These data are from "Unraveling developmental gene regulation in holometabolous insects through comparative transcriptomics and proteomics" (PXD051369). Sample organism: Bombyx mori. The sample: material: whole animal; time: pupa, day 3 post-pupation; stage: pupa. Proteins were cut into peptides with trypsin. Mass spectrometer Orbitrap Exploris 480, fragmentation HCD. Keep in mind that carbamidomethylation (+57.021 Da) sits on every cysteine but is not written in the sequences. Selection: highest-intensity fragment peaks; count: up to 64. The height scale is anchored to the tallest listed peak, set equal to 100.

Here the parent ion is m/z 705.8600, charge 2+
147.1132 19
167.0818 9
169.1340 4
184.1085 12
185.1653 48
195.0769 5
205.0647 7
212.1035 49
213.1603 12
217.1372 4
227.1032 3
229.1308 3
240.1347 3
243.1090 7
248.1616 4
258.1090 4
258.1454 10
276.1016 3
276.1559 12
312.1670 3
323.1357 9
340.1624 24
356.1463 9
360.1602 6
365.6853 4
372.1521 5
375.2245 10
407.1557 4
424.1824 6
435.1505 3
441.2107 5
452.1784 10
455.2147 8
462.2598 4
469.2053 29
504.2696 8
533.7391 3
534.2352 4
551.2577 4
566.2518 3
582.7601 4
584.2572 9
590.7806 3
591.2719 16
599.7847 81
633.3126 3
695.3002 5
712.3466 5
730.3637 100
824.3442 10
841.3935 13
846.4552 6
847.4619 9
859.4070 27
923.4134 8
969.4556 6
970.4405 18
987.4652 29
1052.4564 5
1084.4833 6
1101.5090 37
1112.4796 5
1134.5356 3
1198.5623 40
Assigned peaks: y1 +K (147.1132); y2 +E (276.1559); y3 +V (375.2245); y4 +E (504.2696); y5 +E (633.3126); y6 +P (730.3637); y6²⁺ (365.6853); y7 +E (859.4070); y8 +Q (987.4652); y9 +N (1101.5090); y9²⁺ (551.2577); y10 +P (1198.5623); y10²⁺ (599.7847); b2 +LV (213.1603); y2-H2O (258.1454); y6-H2O (712.3466); y7-H2O (841.3935); y8-H2O (969.4556); y8-NH3 (970.4405); y9-NH3 (1084.4833); y10-H2O²⁺ (590.7806); y10-NH3²⁺ (591.2719); a2 (185.1653); PN-CO internal (184.1085); PN internal (212.1035); EP internal (227.1032); NQ internal (243.1090); QE internal (258.1090); PNQ internal (340.1624); EPE internal (356.1463); NQE internal (372.1521); PEEV internal (455.2147); PNQE internal (469.2053); PEEVE internal (584.2572); PNQEPE internal (695.3002)
Sequences that fit: {"LVPNQEPEEVEK": "99%"}
Elemental formula: C61H99N15O23
Precursor mass error: +1.1 ppm
Share of listed intensity explained: 82%
Cleavages seen: 10 of 11
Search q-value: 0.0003
Organism: Bombyx mori
Measured neutral mass: 1409.705 Da
Residues the ladder does not order: L1-V2